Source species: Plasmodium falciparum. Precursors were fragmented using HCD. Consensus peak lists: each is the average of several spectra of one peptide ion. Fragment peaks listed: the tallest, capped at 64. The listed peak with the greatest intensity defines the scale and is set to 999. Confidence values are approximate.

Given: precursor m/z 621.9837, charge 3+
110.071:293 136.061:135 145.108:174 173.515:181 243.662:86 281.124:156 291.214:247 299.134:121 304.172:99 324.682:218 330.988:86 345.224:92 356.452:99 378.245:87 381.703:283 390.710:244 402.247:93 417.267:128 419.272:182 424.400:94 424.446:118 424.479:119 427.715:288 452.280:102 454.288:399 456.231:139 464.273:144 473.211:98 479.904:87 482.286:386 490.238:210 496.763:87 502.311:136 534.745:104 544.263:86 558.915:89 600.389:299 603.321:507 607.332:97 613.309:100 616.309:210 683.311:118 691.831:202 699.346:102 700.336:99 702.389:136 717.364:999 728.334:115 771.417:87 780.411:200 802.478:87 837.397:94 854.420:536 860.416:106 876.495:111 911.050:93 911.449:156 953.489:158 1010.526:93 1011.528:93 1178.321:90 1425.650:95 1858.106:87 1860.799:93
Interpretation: [iTRAQ4plex]-LSHPSNMVHNINNSR, 0.99
Modified residues: an iTRAQ 4-plex tag on the N-terminus | Molecular formula: C74[13C]3H126N27[15N]O24S | Calculated monoisotopic mass: 1862.9291 Da | Matched intensity: 64% | Backbone bonds with an ion: 8 of 14
Fragment assignments:
ion	m/z
y6	717.364
y7	854.420
y5	603.321
a3	454.288
b3	482.286
imm. H	110.071
y7 2+	427.715
b6-H2O 2+	381.703
b6 2+	390.710
b5-H2O 2+	324.682
precursor-NH3 3+	616.309
y4	490.238
y12 2+	691.831
b6	780.411
cleaved tag	145.108
y8	953.489
internal PSN-H2O	281.124
b7	911.449
b3-H2O	464.273
b7 2+	456.231
internal PSN	299.134
y12-NH3 2+	683.311
y6-H2O	699.346
y6-NH3	700.336
y4-NH3	473.211
y7-NH3	837.397
b8	1010.526
b8 M+1	1011.528
b2	345.224
b8-H2O 2+	496.763